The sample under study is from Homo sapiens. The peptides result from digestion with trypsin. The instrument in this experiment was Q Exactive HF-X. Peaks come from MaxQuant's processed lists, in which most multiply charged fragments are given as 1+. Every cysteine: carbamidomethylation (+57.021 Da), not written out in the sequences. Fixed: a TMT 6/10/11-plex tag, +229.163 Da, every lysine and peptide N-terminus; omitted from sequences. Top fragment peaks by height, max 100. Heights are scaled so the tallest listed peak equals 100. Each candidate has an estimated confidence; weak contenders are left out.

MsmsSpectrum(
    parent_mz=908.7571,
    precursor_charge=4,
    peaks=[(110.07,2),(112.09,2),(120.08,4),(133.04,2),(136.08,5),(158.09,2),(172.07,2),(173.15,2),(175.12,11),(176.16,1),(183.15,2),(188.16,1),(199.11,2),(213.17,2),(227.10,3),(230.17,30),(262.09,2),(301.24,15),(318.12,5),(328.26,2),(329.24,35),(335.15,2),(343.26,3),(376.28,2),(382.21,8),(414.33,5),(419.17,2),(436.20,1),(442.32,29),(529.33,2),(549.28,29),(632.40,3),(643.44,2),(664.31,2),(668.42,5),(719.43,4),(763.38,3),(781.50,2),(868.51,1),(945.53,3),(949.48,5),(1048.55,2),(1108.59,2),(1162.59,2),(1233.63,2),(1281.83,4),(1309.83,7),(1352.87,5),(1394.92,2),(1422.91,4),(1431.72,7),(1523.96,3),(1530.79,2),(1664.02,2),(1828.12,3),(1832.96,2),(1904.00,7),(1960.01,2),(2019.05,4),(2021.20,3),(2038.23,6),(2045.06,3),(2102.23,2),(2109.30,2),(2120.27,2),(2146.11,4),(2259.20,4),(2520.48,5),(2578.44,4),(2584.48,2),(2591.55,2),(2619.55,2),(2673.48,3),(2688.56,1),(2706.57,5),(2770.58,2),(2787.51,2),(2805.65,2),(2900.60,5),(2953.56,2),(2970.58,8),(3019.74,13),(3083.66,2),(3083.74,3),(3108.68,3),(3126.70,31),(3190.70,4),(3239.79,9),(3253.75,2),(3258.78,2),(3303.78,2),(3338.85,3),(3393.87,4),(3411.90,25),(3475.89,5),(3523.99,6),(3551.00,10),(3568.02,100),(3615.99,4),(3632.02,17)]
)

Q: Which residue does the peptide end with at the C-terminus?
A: Arginine, written R.

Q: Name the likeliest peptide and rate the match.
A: VIPELNGKLTGM(+15.99)AFRVPTANVSVVDLTCR, probability 0.99

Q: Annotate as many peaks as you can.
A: {"imm(R-NH3)": 112.09, "imm(F)": 120.08, "imm(C(cam))": 133.04, "y1-NH3": 158.09, "y1": 175.12, "cleaved tag": 230.17, "a1": 301.24, "y2-NH3": 318.12, "b1": 329.24, "y2": 335.15, "a2": 414.33, "y3-NH3": 419.17, "y3": 436.20, "b2": 442.32, "int NGK": 529.33, "y4": 549.28, "y5": 664.31, "b4": 668.42, "y6": 763.38, "b5": 781.50, "int PELNGK": 868.51, "y8": 949.48, "y9": 1048.55, "y10": 1162.59, "y11": 1233.63, "a8": 1281.83, "b8": 1309.83, "a9": 1394.92, "b9": 1422.91, "y13": 1431.72, "b10": 1523.96, "y14": 1530.79, "b12-CH4SO": 1664.02, "b15-CH4SO": 2038.23, "y19-CH4SO": 2045.06, "b15": 2102.23, "y20-CH4SO": 2146.11, "y21-CH4SO": 2259.20, "b20-CH4SO": 2520.48, "b20": 2584.48, "b21-CH4SO": 2619.55, "y23-CH4SO": 2673.48, "b22-CH4SO": 2706.57, "b22": 2770.58, "y24-CH4SO": 2787.51, "b23-CH4SO": 2805.65, "y25-CH4SO": 2900.60, "b25-CH4SO": 3019.74, "b25": 3083.74, "y27-CH4SO": 3126.70, "y27": 3190.70, "y28-CH4SO": 3239.79, "y28": 3303.78, "b28-CH4SO": 3393.87, "precursor": 3632.02}

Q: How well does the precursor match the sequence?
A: With a calculated m/z of 908.7572, the error comes to -0.1 ppm.

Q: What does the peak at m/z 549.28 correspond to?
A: What appears at m/z 549.28 is y4, namely the last 4 residues (LTCR), charge 1+.

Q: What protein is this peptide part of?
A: Glyceraldehyde-3-phosphate dehydrogenase (GAPDH, P04406), residues 220 to 248.

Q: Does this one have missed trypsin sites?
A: 2 missed: after K8 and R15.